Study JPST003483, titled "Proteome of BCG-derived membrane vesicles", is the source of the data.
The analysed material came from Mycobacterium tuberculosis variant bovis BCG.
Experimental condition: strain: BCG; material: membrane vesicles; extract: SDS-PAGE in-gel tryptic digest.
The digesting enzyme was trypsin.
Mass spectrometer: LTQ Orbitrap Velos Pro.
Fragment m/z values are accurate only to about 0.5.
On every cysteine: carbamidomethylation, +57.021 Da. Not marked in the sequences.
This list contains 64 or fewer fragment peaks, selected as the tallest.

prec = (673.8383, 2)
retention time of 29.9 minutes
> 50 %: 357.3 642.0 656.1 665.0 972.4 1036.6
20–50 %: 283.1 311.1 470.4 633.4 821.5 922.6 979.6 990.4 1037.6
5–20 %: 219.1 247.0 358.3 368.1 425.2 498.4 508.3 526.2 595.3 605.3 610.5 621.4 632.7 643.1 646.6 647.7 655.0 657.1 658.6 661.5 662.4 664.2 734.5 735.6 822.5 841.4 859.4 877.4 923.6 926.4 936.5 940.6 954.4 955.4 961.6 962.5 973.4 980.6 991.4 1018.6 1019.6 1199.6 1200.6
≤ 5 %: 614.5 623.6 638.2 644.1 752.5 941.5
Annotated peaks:
- 357.3: y(3)
- 470.4: y(4)
- 633.4: y(5)
- 734.5: y(6)
- 821.5: y(7)
- 922.6: y(8)
- 979.6: y(9)
- 1036.6: y(10)
- 1199.6: y(11)
- 311.1: b(2)
- 368.1: b(3)
- 425.2: b(4)
- 526.2: b(5)
- 877.4: b(8)
- 990.4: b(9)
- 1200.6: b(11)
- 961.6: y(9)-H2O
- 1018.6: y(10)-H2O
- 508.3: b(5)-H2O
- 595.3: b(6)-H2O
- 859.4: b(8)-H2O
- 972.4: b(9)-H2O
- 283.1: a(2)
- 665.0: precursor-H2O++
- 358.3: y(3) isotope
- 735.6: y(6) isotope
- 822.5: y(7) isotope
- 923.6: y(8) isotope
- 973.4: b(9)-H2O isotope
- 980.6: y(9) isotope
- 991.4: b(9) isotope
- 1037.6: y(10) isotope
Proposed peptide: M[+15.9949]YGGTSTYLPLK
Estimated confidence: 0.99
PTMs: oxidation on M1
Calculated mass: 1345.6588 Da
Error: +2.4 ppm
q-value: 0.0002
Organism: Mycobacterium tuberculosis
Order not shown by the fragments: P10-L11